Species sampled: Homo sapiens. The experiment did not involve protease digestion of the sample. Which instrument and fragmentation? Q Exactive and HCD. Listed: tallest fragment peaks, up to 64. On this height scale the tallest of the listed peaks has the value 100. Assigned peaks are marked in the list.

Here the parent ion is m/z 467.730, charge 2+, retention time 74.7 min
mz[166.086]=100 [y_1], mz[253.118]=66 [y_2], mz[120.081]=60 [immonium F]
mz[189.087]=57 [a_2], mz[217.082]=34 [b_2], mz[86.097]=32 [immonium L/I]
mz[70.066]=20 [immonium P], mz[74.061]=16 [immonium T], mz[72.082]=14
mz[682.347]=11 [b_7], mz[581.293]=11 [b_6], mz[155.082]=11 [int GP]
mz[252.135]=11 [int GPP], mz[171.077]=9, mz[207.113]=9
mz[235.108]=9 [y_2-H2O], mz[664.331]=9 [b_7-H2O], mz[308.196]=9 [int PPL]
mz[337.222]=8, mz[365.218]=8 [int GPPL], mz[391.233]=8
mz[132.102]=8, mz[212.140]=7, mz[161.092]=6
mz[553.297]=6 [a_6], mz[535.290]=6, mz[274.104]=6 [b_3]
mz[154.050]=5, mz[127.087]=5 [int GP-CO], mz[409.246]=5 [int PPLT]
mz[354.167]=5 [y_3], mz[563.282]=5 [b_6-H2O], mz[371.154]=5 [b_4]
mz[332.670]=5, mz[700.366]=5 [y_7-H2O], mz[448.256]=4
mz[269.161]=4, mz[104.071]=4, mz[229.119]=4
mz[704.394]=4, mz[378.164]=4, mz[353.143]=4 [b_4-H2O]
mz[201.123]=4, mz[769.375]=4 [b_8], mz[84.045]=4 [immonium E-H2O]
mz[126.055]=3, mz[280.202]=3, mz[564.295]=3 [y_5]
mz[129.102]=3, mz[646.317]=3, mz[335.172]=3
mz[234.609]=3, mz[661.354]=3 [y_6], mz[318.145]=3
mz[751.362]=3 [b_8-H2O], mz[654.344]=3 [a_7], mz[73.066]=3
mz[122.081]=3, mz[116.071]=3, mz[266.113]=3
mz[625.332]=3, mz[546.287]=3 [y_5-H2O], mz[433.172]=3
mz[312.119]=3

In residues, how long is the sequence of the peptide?
Residue count: 9.

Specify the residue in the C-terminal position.
F, phenylalanine.

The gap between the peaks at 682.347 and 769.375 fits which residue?
Spacing 87.028 -> serine (S), residue mass 87.032.

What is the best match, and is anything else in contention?
SEGPPLTSF
Estimated confidence: 99%

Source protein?
E3 ubiquitin-protein ligase UBR5 (UBR5, O95071), residues 2161 to 2169.